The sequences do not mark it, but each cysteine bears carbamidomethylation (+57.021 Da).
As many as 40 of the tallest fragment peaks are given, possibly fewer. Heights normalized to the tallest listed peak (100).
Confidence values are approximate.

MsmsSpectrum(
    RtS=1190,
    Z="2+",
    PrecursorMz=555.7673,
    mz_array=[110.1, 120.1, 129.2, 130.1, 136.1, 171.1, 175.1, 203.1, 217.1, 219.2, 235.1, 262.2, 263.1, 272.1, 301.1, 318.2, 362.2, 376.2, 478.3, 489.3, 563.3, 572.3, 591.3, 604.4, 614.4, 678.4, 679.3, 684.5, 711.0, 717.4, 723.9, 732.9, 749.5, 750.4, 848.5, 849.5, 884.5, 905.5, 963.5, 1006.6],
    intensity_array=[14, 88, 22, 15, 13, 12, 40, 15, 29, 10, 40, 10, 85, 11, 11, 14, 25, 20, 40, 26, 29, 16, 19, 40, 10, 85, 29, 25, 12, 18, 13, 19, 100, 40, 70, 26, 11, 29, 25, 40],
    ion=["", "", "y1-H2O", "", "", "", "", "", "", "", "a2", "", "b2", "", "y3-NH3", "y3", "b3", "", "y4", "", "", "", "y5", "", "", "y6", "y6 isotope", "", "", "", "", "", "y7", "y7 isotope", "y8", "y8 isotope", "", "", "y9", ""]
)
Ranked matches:
* FDVASICGNK (99%)
Mods: only the fixed ones | Molecular formula: C47H75N13O16S | Monoisotopic mass: 1109.5175 Da | Mass error: +2.3 ppm | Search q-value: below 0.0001 | From protein: Lysine biosynthesis enzyme LysX (Nmar_1288, A9A1K5) | Position in protein: 82-91 | Stretches of unproven order: G8-K10

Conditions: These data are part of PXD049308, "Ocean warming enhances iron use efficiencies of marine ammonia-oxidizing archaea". The sample was prepared from Nitrosopumilus maritimus SCM1. Sample conditions: strain: SCM1; material: whole cells; medium: trace metal clean medium with 1 mM ammonia. Proteins were proteolysed with trypsin. Instrument: Orbitrap Fusion. The fragment scans are low resolution (about ±0.5 m/z).